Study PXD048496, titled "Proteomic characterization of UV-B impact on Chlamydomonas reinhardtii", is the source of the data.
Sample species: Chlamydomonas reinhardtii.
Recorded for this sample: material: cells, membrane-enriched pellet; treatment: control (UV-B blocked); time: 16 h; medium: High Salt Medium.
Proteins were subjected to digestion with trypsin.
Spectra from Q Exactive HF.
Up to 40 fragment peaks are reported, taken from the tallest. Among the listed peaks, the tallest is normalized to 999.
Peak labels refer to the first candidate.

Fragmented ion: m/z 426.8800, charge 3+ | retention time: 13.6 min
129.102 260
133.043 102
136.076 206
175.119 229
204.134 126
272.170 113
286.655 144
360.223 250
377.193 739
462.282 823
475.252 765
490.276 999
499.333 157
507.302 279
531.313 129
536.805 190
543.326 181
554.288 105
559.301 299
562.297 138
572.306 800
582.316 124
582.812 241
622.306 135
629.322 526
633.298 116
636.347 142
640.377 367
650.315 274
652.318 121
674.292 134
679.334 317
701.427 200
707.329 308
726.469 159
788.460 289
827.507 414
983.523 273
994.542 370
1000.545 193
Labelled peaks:
m/z 204.13: y2 +GK
m/z 360.22: y4 +GV
m/z 475.25: y5 +N[Deamidated]
m/z 572.31: y6 +P
m/z 286.66: y6²⁺
m/z 629.32: y7 +G
m/z 377.19: b3 +RYG
m/z 490.28: b4 +L
m/z 707.33: b6 +C[Carbamidomethyl]G
m/z 129.10: y1-H2O
m/z 462.28: a4
m/z 679.33: a6
m/z 133.04: C(cam) immonium
m/z 136.08: Y immonium
Likeliest peptide: RYGLC[Carbamidomethyl]GPN[Deamidated]GVGK
Estimated probability: 99%
Modifications: carbamidomethylation on C5 and deamidation on N8 | Elemental formula: C54H87N17O17S | Monoisotopic mass: 1277.6187 Da | Matched intensity: 54% | Backbone bonds with an ion: 7 of 11 | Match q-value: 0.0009 | Protein match: Elongation factor 3 (CHLRE_04g222700v5, A8ISZ1) | Species: Chlamydomonas reinhardtii